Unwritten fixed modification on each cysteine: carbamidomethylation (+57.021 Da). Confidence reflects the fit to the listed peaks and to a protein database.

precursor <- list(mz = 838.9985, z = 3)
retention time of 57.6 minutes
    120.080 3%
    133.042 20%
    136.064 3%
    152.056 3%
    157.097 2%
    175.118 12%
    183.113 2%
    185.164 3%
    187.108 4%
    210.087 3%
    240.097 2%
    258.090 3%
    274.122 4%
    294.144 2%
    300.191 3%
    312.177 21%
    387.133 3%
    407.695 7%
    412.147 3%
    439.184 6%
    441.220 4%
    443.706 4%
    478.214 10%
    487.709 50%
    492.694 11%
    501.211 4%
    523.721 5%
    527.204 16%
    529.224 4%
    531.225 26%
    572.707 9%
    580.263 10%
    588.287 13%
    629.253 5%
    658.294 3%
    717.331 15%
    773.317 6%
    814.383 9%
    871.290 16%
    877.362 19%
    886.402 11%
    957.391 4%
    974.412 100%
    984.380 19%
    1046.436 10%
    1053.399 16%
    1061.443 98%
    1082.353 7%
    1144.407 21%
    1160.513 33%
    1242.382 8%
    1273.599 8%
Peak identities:
175.118: y1
312.177: y2
441.220: y3
588.287: y4
717.331: y5
877.362: y6
439.184: y6(2+)
974.412: y7
487.709: y7(2+)
1061.443: y8
531.225: y8(2+)
1160.513: y9
1273.599: y10
1082.353: b9
1242.382: b10
957.391: y7-17
871.290: b8-98
984.380: b9-98
492.694: b9-98(2+)
1144.407: b10-98
572.707: b10-98(2+)
629.253: b11-98(2+)
187.108: int(VS)
258.090: int(PC)
274.122: int(LC)
300.191: int(LVS)
387.133: int(PCE)
120.080: imm F
133.042: imm C(cam)
Top candidate: S(ph)AS(ph)PHDVDLCLVSPCEFEHR
Certainty: confident, 99%
PTMs: phosphorylation on S1 and phosphorylation on S3
Mass error: -0.4 ppm
Backbone bonds with an ion: 11 of 19
From protein: Microtubule-associated protein 1S (MAP1S, Q66K74)
Taxon: Homo sapiens
Order taken from the database: S1-L9

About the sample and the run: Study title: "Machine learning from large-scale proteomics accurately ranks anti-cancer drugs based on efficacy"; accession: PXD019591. The analysed material came from Homo sapiens. The sample: material: cancer cell line. Digest: trypsin. Tandem mass spectra were obtained on Q Exactive Plus.